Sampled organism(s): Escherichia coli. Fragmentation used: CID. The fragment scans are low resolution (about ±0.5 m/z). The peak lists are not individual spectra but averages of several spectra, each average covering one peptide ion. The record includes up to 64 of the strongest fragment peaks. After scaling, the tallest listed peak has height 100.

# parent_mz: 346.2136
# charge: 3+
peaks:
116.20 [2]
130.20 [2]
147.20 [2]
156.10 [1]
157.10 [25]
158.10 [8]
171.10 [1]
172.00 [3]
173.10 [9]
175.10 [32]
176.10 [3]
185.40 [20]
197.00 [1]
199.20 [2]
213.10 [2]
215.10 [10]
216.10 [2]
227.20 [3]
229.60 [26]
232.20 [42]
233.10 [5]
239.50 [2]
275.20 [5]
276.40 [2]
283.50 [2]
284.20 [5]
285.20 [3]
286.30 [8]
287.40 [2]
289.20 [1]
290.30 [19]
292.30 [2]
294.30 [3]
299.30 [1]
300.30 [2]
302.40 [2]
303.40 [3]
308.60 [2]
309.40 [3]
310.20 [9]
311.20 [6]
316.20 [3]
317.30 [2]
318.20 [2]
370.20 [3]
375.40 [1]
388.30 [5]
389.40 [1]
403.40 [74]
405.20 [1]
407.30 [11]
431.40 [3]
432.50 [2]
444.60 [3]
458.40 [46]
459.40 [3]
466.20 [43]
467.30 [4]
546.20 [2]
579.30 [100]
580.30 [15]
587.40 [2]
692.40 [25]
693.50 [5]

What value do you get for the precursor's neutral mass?
(m/z − 1.00728) × 3 = 1035.619 Da.

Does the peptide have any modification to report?
The answer is no.

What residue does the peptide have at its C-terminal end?
The residue is arginine (R).

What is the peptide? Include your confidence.
HGLSALLIGR (very high, 99%)

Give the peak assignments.
b6 579.30
b8(2+) 403.40
y4 458.40
b5 466.20
y2 232.20
y1 175.10
y4(2+) 229.60
y1-H2O 157.10
b7 692.40
b6(2+) 290.30
b6 M+1 580.30
y2-NH3 215.10
y3(2+) 173.10
y5(2+) 286.30
b7 M+1 693.50
b5 M+1 467.30
y4 M+1 459.40

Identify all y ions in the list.
y1, y2, y3, y4 and y5.